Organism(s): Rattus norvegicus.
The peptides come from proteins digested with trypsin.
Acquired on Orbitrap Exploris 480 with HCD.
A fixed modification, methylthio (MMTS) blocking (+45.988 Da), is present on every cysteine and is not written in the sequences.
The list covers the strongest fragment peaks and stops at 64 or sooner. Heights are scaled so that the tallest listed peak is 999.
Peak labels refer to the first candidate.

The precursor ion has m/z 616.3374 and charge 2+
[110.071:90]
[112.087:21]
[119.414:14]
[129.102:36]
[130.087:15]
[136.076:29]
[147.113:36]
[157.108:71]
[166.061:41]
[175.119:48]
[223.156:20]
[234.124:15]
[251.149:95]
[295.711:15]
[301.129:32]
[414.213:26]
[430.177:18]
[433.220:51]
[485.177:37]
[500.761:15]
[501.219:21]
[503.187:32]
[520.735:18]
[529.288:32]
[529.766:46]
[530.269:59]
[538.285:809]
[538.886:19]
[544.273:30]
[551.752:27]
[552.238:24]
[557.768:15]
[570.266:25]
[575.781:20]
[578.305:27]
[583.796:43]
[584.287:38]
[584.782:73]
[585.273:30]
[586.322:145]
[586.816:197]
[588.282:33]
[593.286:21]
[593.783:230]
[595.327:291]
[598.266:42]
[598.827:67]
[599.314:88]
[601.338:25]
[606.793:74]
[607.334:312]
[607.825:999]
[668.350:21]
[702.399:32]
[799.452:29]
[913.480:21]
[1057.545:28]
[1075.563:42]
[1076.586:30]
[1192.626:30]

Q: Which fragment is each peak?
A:
  175.119 y1 +R
  530.269 y6
  1075.563 y10
  538.285 y10(2+)
  433.220 b3 +RFE
  702.399 b5 +LR
  799.452 b6 +P
  500.761 b9(2+) +GSG
  1057.545 b10 +G
  529.288 b10(2+)
  157.108 y1-H2O
  668.350 y7-H2O
  529.766 y10-NH3(2+)
  607.334 precursor-H2O(2+)
  607.825 precursor-NH3(2+)
  112.087 imm R-NH3

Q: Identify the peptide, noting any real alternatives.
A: RFELRPGSGGR [highly likely]

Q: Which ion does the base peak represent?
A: What appears at m/z 607.825 is precursor-NH3(2+), namely the whole peptide after loss of ammonia.

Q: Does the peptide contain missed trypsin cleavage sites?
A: 1 altogether: after R1.

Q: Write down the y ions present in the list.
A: y1, y6 and y10.